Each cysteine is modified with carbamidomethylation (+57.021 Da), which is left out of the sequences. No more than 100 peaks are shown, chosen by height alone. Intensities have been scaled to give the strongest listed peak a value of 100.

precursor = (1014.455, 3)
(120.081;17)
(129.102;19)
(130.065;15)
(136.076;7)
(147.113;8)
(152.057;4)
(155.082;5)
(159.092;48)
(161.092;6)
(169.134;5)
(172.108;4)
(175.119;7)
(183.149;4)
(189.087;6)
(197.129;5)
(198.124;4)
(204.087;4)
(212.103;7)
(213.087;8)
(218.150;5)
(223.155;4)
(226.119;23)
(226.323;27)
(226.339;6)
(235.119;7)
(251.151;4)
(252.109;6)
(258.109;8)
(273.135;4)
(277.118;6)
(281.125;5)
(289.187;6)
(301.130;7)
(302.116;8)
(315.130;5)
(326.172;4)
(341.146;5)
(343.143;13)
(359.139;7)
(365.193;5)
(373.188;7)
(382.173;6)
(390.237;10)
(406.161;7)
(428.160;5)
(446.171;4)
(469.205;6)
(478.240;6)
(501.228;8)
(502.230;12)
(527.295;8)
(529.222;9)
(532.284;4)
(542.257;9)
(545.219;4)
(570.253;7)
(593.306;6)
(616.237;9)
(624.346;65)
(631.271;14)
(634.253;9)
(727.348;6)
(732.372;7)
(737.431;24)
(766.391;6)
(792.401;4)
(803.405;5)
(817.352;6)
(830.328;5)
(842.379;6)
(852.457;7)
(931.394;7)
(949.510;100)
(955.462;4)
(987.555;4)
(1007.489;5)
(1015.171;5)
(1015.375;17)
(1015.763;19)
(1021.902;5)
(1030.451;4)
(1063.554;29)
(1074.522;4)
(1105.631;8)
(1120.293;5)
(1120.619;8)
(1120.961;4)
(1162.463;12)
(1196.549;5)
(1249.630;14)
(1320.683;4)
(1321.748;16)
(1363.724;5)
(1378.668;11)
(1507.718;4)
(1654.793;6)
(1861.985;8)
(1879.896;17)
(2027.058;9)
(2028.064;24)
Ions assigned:
147.113	y1+ +K
218.150	y2+ +A
289.187	y3+ +A
390.237	y4+ +T
527.295	y5+ +H
624.346	y6+ +P
737.431	y7+ +L
852.457	y8+ +D
949.510	y9+ +P
1063.554	y10+ +N
532.284	y10++
1249.630	y11+ +W
1378.668	y12+ +E
1507.718	y13+ +E
1654.793	y14+ +F
1879.896	y16+ +PQ
189.087	b2+ +ST
634.253	b7+
1162.463	b11+
129.102	y1-H2O+
258.109	b3-H2O+
315.130	b4-H2O+
469.205	b6-H2O+
570.253	b7-CH4SO+
616.237	b7-H2O+
161.092	a2+
155.082	internal GP
198.124	internal PQ-CO
212.103	internal NP
213.087	internal PD
226.119	internal PQ
235.119	internal PH
273.135	internal NW-CO
277.118	internal FE
301.130	internal NW
302.116	internal PGM[+15.9949]
326.172	internal PDL
343.143	internal PMN
359.139	internal GPGM[+15.9949]
373.188	internal PQF
406.161	internal FEE
478.240	internal PHTAA
502.230	internal PQFE
529.222	internal PMNW
631.271	internal PQFEE
817.352	internal PQFEEW
120.081	immonium F
159.092	immonium W
Potential peptides:
  STSGPGM[+15.9949]PMNWPQFEEWNPDLPHTAAK | almost certain
Calculated mass: 3040.3484 Da
Share of listed intensity explained: 63%
Cleavages seen: 17 of 26
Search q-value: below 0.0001
From protein: Protein kinase C and casein kinase substrate in neurons protein 1 (Pacsin1, Q9Z0W5)
Residues: 286-312
Taxon: Rattus norvegicus
Observed mass: 3040.343 Da
Residues the ladder does not order: S1-T2, S3-M7, P8-W11, P12-Q13

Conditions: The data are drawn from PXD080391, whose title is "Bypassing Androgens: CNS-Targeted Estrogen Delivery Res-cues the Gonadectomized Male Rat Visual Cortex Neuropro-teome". Species of origin: Rattus norvegicus. Sample conditions: strain: Brown Norway; material: visual cortex; treatment: orchiectomy. The enzyme used for digestion was trypsin. MS instrument: Orbitrap Exploris 480.